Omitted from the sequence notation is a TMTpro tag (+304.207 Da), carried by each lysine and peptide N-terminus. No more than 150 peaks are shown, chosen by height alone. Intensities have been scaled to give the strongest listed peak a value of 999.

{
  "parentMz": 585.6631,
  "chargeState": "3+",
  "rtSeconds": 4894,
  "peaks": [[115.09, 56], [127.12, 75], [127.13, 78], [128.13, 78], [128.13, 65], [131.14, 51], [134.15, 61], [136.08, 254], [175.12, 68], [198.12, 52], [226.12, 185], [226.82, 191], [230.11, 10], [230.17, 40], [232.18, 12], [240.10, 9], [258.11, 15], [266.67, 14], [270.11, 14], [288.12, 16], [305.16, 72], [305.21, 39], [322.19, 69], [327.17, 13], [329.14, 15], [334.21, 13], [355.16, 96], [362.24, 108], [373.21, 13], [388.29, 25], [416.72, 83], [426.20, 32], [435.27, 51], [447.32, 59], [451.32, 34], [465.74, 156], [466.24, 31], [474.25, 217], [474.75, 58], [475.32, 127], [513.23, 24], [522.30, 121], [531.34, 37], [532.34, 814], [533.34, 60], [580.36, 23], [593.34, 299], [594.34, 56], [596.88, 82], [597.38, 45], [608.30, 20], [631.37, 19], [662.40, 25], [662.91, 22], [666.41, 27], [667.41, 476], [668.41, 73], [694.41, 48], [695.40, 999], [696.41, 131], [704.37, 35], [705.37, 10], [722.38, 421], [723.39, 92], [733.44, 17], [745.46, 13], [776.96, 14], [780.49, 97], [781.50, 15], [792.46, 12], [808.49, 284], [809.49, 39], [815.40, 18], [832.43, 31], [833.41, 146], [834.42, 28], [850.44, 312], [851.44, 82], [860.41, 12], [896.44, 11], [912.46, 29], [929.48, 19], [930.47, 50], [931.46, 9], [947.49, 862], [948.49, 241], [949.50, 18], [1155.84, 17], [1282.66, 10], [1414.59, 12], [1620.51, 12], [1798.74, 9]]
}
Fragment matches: 175.12 is y1; 322.19 is y2; 435.27 is y3; 522.30 is y4; 593.34 is y5; 722.38 is y6; 850.44 is y7; 947.49 is y8; 474.25 is y8++; 362.24 is b1; 475.32 is b2; 532.34 is b3; 695.40 is b4; 808.49 is b5; 305.16 is y2-NH3; 704.37 is y6-H2O; 832.43 is y7-H2O; 833.41 is y7-NH3; 416.72 is y7-H2O++; 929.48 is y8-H2O; 930.47 is y8-NH3; 465.74 is y8-NH3++; 447.32 is a2; 667.41 is a4; 780.49 is a5; 198.12 is internal PQ-CO; 226.12 is internal PQ; 230.11 is internal QE-CO; 240.10 is internal QE-H2O; 258.11 is internal QE; 270.11 is internal EAS-H2O; 288.12 is internal EAS; 329.14 is internal QEA; 355.16 is internal PQE; 426.20 is internal PQEA; 513.23 is internal PQEAS; 136.08 is immonium Y; 305.21 is tag ion; 127.12 is reporter; 127.13 is reporter; 128.13 is reporter; 128.13 is reporter; 131.14 is reporter; 134.15 is reporter; 466.24 is y8-NH3++ isotope; 474.75 is y8++ isotope; 533.34 is b3 isotope; 594.34 is y5 isotope; 668.41 is a4 isotope; 696.41 is b4 isotope; 705.37 is y6-H2O isotope; 723.39 is y6 isotope; 781.50 is a5 isotope; 809.49 is b5 isotope; 834.42 is y7-NH3 isotope; 851.44 is y7 isotope; 948.49 is y8 isotope; 949.50 is y8 2nd isotope
Sequence: GIGYLPQEASIFR
P(correct): 0.99
Modifications: only the fixed ones
Theoretical neutral mass: 1753.9688 Da
Intensity explained: 89%
Measured neutral mass: 1753.967 Da

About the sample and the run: The protein sample was treated with trypsin for digestion. Instrument of acquisition: Orbitrap Fusion Lumos.